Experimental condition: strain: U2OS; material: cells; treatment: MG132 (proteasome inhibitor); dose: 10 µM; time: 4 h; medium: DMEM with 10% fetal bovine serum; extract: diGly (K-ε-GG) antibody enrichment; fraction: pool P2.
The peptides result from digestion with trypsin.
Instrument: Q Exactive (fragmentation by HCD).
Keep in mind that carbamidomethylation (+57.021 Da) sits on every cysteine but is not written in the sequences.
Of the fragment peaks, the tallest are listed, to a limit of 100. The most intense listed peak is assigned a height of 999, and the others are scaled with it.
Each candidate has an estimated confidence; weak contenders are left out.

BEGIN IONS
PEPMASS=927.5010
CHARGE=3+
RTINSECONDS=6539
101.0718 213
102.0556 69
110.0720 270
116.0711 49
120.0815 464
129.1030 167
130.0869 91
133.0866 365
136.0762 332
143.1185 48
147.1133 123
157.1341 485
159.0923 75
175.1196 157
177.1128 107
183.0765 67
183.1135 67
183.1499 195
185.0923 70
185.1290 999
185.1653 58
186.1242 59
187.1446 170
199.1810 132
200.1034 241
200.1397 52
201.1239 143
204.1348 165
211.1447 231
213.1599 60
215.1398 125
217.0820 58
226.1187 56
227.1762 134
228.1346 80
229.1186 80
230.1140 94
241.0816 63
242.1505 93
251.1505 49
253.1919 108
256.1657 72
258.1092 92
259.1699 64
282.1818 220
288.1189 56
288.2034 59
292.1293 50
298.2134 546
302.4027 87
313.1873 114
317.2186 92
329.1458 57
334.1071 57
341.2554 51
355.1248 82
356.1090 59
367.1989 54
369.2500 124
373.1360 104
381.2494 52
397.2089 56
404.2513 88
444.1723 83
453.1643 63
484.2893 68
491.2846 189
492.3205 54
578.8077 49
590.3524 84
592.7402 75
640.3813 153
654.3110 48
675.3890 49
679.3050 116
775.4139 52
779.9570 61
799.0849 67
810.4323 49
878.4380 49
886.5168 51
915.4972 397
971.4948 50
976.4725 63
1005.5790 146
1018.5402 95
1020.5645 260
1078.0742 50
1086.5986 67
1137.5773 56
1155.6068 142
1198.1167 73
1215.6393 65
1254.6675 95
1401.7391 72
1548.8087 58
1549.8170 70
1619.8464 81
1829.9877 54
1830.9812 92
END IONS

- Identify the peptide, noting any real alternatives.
  ALLAQEDPLPLAFFVHDAEIVSSLGK (near certain, 99%)

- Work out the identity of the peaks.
  101.07 Q immonium
102.06 E immonium
110.07 H immonium
120.08 F immonium
129.10 y1-H2O
130.09 y1-NH3
147.11 y1
157.13 a2
183.11 int SL-H2O
183.15 int PL-CO
185.13 b2
185.17 int IV-CO
186.12 y2-H2O
199.18 int LL-CO
200.10 int AQ
201.12 int SL
204.13 y2
211.14 int PL
213.16 int IV
227.18 int LL
230.11 int QE-CO
258.11 int QE
282.18 int PLA
298.21 b3
313.19 int LAQ
317.22 y3
329.15 int AQE
341.26 a4
355.12 int QED-H2O
369.25 b4
373.14 int QED
404.25 y4
444.17 int AQED
491.28 y5
492.32 int PLPLA
590.35 y6
675.39 int PLAFFV
810.43 y15++
915.50 y17++
1018.54 y10
1020.56 y19++
1078.07 y20++
1155.61 y11
1198.12 y22-NH3++
1254.67 y12
1401.74 y13
1548.81 y14
1549.82 y14 M+1
1619.85 y15
1829.99 y17
1830.98 y17 M+1

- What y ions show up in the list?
  y1, y2, y3, y4, y5, y6, y10, y11, y12, y13, y14, y15, y17, y19 and y20.

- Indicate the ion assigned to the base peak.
  The ion at m/z 185.1290 is b2, corresponding to the first 2 residues (AL), charge 1+.